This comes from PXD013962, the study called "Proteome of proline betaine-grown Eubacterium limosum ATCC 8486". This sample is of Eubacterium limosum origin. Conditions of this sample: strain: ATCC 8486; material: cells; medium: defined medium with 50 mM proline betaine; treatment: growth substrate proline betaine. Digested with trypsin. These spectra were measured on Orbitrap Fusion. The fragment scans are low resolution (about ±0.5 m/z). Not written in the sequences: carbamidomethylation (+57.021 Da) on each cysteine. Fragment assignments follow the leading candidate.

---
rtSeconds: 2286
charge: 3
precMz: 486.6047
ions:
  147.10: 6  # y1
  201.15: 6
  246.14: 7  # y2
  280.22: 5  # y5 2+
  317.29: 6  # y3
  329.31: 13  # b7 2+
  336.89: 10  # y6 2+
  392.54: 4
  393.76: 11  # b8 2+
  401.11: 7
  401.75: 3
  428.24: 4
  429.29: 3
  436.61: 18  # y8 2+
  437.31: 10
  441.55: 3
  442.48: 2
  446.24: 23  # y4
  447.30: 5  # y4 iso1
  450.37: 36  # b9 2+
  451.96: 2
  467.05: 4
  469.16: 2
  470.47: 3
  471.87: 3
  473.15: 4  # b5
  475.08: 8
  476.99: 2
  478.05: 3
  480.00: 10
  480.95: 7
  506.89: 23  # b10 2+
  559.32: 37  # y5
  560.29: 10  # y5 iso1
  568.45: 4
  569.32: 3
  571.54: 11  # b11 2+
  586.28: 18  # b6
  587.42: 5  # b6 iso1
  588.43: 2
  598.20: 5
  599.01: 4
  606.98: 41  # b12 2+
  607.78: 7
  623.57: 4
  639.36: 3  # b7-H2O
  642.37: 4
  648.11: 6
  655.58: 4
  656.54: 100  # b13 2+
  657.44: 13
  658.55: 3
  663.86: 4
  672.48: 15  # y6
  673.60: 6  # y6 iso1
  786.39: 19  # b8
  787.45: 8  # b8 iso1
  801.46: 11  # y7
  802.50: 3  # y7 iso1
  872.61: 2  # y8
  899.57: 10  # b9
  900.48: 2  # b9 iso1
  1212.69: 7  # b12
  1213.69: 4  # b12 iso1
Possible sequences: {"WGATGIAEILEAVK": "99%"}
Explained intensity: 76%
Cleavages seen: 9 of 13
Protein: Uncharacterized protein (B2M23_14905, A0AAC9W3J8)
Organism: Eubacterium limosum
Order taken from the database: W1-G5